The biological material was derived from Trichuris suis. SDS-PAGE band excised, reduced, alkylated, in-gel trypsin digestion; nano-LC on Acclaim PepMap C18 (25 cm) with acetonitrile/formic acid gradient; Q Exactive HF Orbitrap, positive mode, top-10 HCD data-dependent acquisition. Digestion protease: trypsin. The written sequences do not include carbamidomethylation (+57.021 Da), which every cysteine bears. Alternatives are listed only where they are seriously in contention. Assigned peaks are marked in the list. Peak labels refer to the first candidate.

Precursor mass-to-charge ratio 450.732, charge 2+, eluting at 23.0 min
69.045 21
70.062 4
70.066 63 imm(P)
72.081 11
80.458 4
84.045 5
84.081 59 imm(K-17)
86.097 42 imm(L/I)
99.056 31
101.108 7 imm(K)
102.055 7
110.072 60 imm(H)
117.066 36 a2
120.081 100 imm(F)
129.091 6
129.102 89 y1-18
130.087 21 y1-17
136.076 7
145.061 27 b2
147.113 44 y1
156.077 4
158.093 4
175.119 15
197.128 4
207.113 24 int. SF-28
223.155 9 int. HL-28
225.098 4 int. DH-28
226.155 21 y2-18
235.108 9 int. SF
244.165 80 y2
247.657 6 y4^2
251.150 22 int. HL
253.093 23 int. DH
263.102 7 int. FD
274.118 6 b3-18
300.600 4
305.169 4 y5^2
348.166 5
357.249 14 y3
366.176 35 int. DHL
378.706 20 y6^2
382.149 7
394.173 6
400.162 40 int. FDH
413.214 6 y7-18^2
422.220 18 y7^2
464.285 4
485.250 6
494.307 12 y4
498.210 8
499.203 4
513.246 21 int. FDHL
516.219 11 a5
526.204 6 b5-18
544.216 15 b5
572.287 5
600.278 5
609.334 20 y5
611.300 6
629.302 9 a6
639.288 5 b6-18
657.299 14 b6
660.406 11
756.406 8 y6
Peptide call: GSFDHLPK
Est. probability: 0.99
Modified residues: none
Calculated mass: 899.4501 Da
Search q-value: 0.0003
Protein: phosphoenolpyruvate carboxykinase (GTP) (M513_02015, A0A085MIT4)
Precursor neutral mass: 899.449 Da
Order not shown by the fragments: none